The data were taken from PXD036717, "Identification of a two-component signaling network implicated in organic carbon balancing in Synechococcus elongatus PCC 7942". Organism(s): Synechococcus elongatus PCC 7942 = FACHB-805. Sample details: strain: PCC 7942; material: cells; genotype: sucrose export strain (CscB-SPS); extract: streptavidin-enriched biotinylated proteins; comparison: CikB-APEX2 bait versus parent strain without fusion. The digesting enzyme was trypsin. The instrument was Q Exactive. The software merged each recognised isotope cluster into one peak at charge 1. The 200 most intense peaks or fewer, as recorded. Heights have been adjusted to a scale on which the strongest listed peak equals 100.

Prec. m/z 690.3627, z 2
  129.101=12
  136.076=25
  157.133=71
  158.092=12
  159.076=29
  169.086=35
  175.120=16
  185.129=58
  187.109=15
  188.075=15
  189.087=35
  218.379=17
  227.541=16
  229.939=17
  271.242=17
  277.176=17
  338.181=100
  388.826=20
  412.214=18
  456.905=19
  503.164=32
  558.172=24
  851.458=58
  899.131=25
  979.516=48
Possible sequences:
1) LASEGASVVIDYR | 90%
Modifications: none; Molecular formula: C60H98N16O21; Monoisotopic mass: 1378.7092 Da; Error: +1.2 ppm; Bond coverage: 5 of 12; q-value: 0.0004; Protein match: 3-oxoacyl-(Acyl-carrier protein) reductase (dhg2, Q8KPV3); Organism: Synechococcus elongatus; Neutral mass: 1378.711 Da; Order not shown by the fragments: L1-A2, S3-E4, G5-A6, S7-D11
Fragment annotation: [(136.076, "immonium Y"), (157.133, "a2"), (158.092, "y1-NH3"), (159.076, "int AS"), (175.120, "y1"), (185.129, "b2"), (187.109, "int SV"), (338.181, "y2"), (851.458, "y7"), (979.516, "y9")]